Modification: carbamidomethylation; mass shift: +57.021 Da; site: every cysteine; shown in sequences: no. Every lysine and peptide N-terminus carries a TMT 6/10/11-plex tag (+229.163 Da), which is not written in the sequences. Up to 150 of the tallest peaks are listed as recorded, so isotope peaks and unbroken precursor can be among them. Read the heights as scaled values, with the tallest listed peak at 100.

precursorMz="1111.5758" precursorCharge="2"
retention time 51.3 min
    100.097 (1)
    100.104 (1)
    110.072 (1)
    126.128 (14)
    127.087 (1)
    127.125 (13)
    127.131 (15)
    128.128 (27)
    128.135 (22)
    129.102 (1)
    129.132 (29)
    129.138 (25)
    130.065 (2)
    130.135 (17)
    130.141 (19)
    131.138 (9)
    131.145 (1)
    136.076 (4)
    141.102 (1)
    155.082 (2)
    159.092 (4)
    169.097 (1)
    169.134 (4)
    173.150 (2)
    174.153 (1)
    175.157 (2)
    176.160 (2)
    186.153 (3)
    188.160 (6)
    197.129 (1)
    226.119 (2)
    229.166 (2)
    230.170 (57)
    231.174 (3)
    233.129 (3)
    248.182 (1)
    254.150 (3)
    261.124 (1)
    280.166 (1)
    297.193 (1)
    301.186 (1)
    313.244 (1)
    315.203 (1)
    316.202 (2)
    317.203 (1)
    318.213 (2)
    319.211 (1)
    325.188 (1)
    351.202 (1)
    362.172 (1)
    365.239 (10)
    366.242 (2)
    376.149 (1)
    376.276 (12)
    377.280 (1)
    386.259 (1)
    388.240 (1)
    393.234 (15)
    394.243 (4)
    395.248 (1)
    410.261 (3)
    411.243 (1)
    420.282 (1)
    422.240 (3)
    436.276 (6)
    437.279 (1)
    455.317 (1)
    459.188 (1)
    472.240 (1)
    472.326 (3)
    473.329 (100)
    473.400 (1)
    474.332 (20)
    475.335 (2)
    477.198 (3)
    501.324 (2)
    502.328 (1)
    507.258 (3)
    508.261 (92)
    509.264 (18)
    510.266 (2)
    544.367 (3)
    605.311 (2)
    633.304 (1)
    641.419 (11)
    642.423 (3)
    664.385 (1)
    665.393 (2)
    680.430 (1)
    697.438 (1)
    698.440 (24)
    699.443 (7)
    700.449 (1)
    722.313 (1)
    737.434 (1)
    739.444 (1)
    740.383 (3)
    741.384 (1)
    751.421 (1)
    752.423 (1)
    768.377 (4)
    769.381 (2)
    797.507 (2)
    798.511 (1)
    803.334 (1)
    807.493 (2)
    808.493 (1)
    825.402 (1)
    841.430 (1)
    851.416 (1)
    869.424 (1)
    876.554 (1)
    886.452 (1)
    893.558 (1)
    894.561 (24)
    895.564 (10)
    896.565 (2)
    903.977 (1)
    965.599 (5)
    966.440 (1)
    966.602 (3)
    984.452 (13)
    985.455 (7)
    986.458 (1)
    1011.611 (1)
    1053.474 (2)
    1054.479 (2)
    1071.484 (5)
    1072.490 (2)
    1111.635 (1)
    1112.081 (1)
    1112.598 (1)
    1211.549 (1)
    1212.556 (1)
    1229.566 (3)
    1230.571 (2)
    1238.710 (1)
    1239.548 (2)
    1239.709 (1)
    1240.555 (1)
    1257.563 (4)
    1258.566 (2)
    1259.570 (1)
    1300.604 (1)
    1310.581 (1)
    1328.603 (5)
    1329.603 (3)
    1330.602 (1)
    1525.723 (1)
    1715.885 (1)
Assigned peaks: {"376.28": "y1 +K", "473.33": "y2 +P", "544.37": "y3 +A", "641.42": "y4 +P", "698.44": "y5 +G", "797.51": "y6 +V", "894.56": "y7 +P", "965.60": "y8 +A", "1238.71": "y10 +SW", "393.23": "b1 +Y", "508.26": "b2 +D", "605.31": "b3 +P", "768.38": "b4 +Y", "869.42": "b5 +T", "984.45": "b6 +D", "1071.48": "b7 +S", "1257.56": "b8 +W", "1328.60": "b9 +A", "455.32": "y2-H2O", "851.42": "b5-H2O", "966.44": "b6-H2O", "1053.47": "b7-H2O", "1239.55": "b8-H2O", "1310.58": "b9-H2O", "365.24": "a1", "740.38": "a4", "841.43": "a5", "1229.57": "a8", "1300.60": "a9", "127.09": "int(GP-CO)", "141.10": "int(AP-CO)", "155.08": "int(GP)", "169.10": "int(AP)", "169.13": "int(PV-CO)", "197.13": "int(PV)", "226.12": "int(GPA)", "233.13": "int(PY-CO)", "254.15": "int(PVG)", "261.12": "int(PY)", "325.19": "int(APVG)", "351.20": "int(PVGP)", "362.17": "int(PYT)", "376.15": "int(DPY)", "422.24": "int(PVGPA)", "477.20": "int(DPYT)", "136.08": "Y immonium", "159.09": "W immonium", "230.17": "tag ion", "126.13": "tag reporter", "127.13": "tag reporter", "127.13": "tag reporter", "128.13": "tag reporter", "128.14": "tag reporter", "129.13": "tag reporter", "129.14": "tag reporter", "130.14": "tag reporter", "130.14": "tag reporter", "131.14": "tag reporter", "131.15": "tag reporter", "231.17": "tag ion M+1", "366.24": "a1 M+1", "377.28": "y1 M+1", "474.33": "y2 M+1", "475.34": "y2 M+2", "509.26": "b2 M+1", "510.27": "b2 M+2", "642.42": "y4 M+1", "699.44": "y5 M+1", "700.45": "y5 M+2", "741.38": "a4 M+1", "769.38": "b4 M+1", "798.51": "y6 M+1", "895.56": "y7 M+1", "896.57": "y7 M+2", "966.60": "y8 M+1", "985.46": "b6 M+1", "986.46": "b6 M+2", "1054.48": "b7-H2O M+1", "1072.49": "b7 M+1", "1230.57": "a8 M+1", "1239.71": "y10 M+1", "1240.56": "b8-H2O M+1", "1258.57": "b8 M+1", "1259.57": "b8 M+2", "1329.60": "b9 M+1", "1330.60": "b9 M+2"}
Match: YDPYTDSWAPVGPAPK [good, 90%]
Formula: C99[13C]8H154N20[15N]2O29
Theoretical neutral mass: 2221.1461 Da
Explained intensity: 89%
Bond coverage: 15 of 15
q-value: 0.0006
Source protein: Kelch-like protein 30 (Klhl30, Q8C3F7)
Location: 396-411
Organism: Mus musculus
Precursor neutral mass: 2221.137 Da

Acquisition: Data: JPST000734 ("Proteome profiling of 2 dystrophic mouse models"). This one is from Mus musculus. The sample: strain: C57BL/6 background; material: tibialis anterior muscle; health: mixed: healthy and Duchenne muscular dystrophy models; multiplexed genotypes: wild type, mdx, mdx52 (3 mice each); fraction: IEF fraction 23. Proteins were digested with trypsin. Peptides were fragmented with HCD and the spectra were recorded on Q Exactive.